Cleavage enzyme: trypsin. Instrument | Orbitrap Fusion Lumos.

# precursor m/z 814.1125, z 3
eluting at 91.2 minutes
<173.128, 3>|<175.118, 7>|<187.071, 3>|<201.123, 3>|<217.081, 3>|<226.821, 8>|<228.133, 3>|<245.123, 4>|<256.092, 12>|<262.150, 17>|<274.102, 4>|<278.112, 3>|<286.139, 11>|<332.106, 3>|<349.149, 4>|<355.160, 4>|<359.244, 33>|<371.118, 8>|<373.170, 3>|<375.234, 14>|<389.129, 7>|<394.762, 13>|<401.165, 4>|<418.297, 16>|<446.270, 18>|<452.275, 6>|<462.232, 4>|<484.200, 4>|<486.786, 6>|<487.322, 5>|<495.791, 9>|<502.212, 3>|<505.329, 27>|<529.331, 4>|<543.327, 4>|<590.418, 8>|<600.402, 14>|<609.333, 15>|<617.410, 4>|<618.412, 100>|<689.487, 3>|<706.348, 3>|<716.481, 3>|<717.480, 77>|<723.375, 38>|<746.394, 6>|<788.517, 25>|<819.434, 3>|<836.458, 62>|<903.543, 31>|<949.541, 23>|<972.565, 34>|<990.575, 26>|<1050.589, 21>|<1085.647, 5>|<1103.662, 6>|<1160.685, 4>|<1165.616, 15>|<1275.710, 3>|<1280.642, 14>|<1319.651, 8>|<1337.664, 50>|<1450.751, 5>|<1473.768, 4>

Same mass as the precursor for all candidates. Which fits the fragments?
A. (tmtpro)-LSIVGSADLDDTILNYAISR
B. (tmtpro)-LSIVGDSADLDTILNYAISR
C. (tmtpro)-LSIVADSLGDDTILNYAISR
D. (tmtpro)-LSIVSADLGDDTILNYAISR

Select C ((tmtpro)-LSIVADSLGDDTILNYAISR).

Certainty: very high
Labelled peaks:
ion	m/z
int(SI-CO)	173.128
y1	175.118
int(AD)	187.071
int(SI)	201.123
int(DT)	217.081
int(LN)	228.133
y2-NH3	245.123
int(ADS-H2O)	256.092
y2	262.150
int(ADS)	274.102
int(NY)	278.112
int(VAD)	286.139
int(DDT)	332.106
int(NYA)	349.149
int(VADS)	373.170
y3	375.234
int(GDDT)	389.129
int(LGDD)	401.165
b1	418.297
y4	446.270
int(LNYA)	462.232
b2-H2O	487.322
b2	505.329
a3	590.418
b3-H2O	600.402
y5	609.333
b3	618.412
a4	689.487
y6-NH3	706.348
b4	717.480
y6	723.375
b5	788.517
y7-NH3	819.434
y7	836.458
b6	903.543
y8	949.541
b7-H2O	972.565
b7	990.575
y9	1050.589
b8-H2O	1085.647
b8	1103.662
b9	1160.685
y10	1165.616
b10	1275.710
y11	1280.642
y12-H2O	1319.651
y12	1337.664
y13	1450.751
b12-H2O	1473.768